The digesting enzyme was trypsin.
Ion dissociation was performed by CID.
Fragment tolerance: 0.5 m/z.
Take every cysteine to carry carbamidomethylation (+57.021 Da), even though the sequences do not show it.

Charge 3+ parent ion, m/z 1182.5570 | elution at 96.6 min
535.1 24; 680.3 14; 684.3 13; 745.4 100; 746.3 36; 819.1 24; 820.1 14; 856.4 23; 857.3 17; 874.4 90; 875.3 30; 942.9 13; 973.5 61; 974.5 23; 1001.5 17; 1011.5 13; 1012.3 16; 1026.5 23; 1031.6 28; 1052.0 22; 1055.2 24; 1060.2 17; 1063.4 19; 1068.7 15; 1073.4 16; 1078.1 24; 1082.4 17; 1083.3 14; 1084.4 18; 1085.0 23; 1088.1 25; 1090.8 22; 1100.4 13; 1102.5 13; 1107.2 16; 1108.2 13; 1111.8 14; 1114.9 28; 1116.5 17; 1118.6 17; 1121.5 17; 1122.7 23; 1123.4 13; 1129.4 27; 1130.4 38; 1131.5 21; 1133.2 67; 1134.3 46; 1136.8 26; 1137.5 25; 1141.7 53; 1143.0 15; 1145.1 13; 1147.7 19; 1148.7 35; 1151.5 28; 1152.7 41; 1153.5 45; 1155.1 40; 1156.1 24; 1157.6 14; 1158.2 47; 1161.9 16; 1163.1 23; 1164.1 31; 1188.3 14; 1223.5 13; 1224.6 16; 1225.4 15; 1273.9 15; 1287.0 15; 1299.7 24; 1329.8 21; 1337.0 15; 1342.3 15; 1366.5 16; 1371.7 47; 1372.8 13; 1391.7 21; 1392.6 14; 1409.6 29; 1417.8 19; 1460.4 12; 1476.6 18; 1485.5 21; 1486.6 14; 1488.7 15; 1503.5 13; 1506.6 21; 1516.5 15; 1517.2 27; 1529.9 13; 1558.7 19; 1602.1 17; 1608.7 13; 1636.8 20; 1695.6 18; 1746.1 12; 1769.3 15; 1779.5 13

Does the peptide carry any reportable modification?
The answer is no.

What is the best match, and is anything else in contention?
{"DLDAVGENGEEIENPLTLLNDASYVEPLGNCGK": 0.99}

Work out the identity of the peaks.
745.4: y(7), 746.3: y(7) isotope, 874.4: y(8), 875.3: y(8) isotope, 973.5: y(9), 974.5: y(9) isotope, 1012.3: b(19)++, 1060.2: b(20)-H2O++, 1088.1: y(20)++, 1129.4: b(11), 1152.7: y(21)++, 1223.5: y(11), 1224.6: b(12)-H2O, 1225.4: b(12)-H2O isotope, 1273.9: y(23)++, 1371.7: b(13), 1372.8: b(13) isotope, 1391.7: y(13)-H2O, 1409.6: y(13), 1488.7: y(27)++, 1506.6: y(14)-NH3 or b(28)++, 1602.1: y(30)++, 1636.8: y(15)

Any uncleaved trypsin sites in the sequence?
No.

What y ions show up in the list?
y7, y8, y9, y11, y13, y15, y20, y21, y23, y27 and y30.